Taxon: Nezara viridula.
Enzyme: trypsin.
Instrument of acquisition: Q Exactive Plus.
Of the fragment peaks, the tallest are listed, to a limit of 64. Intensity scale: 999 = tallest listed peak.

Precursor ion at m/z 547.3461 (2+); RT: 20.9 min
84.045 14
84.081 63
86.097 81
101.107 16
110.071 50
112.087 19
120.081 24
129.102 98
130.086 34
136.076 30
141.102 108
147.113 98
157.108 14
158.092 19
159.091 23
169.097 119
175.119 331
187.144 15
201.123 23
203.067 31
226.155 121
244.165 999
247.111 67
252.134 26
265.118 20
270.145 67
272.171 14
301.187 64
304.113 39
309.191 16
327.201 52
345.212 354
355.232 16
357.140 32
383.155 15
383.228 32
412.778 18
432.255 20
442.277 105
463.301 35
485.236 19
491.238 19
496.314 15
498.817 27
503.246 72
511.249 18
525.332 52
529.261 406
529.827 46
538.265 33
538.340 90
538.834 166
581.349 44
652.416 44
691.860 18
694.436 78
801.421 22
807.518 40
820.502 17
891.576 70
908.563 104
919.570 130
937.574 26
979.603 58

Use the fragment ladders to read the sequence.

Precursor (2+) at m/z 547.3461: neutral mass 1092.678 Da.

b ions, from the N-terminus, starting at a proton (1.007):
b2 169.097: +168.090 = a gap that could be A + P
b3 270.145: +101.048 = T
b4 383.228: +113.083 = L/I
b5 496.314: +113.086 = L/I
b6 652.416: +156.102 = R
b8 820.502: +168.086 = a gap that could be A + P
b9 919.570: +99.068 = V
From the last b ion to the whole peptide (MH+ - H2O): 156.10 = R

Combined: (168.090 Da)TLLR(168.086 Da)VR. These steps give only the mass of each gap. I and L are not distinguished.

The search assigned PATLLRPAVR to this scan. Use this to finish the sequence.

PA weighs 168.090, for the gap of 168.090.
PA weighs 168.090, for the gap of 168.086.
The whole peptide comes to 1092.677 Da, against 1092.678 measured.

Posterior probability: 99%
Fragment matches: 175.119 -> y1, 538.834 -> prec-NH3++, 919.570 -> b9, 169.097 -> b2, 141.102 -> a2, 442.277 -> y4, 908.563 -> y8-NH3, 538.340 -> prec-H2O++, 86.097 -> immonium L/I, 694.436 -> y6-NH3, 891.576 -> a9, 270.145 -> b3, 979.603 -> y9-NH3, 581.349 -> y5-NH3, 652.416 -> b6, 807.518 -> y7-NH3, 463.301 -> y8++, 383.228 -> b4, 498.817 -> y9++, 252.134 -> b3-H2O, 158.092 -> y1-NH3, 112.087 -> immonium R-NH3, 412.778 -> y7++, 820.502 -> b8, 355.232 -> a4, 496.314 -> b5, 157.108 -> y1-H2O